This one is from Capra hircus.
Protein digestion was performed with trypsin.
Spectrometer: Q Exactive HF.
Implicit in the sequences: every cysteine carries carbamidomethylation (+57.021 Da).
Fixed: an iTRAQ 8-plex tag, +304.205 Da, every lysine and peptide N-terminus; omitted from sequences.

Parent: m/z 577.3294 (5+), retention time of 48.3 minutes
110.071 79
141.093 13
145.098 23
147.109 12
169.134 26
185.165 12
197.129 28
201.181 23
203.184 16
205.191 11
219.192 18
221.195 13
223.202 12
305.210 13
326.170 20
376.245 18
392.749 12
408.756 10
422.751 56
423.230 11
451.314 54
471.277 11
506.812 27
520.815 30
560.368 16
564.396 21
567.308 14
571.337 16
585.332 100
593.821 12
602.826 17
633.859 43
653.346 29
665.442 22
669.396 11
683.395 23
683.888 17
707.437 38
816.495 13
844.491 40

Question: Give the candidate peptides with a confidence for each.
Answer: ALAFHPVEPVLVTASEDHTLK, probability 0.99

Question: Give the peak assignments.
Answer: 451.31 is y1, 564.40 is y2, 665.44 is y3, 567.31 is y7++, 602.83 is y8++, 653.35 is y9++, 376.25 is b1, 560.37 is b3, 707.44 is b4, 844.49 is b5, 422.75 is b5++, 471.28 is b6++, 520.82 is b7++, 585.33 is b8++, 633.86 is b9++, 683.40 is b10++, 392.75 is y4-H2O++, 593.82 is y8-H2O++, 816.50 is a5, 169.13 is int(PV-CO), 197.13 is int(PV), 326.17 is int(PVE), 110.07 is immonium H, 305.21 is tag ion

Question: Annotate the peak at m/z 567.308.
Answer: mz=567.308; ion=y7++; description=the last 7 residues (SEDHTLK), charge 2+

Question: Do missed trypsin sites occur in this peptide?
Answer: Missed cleavages: none.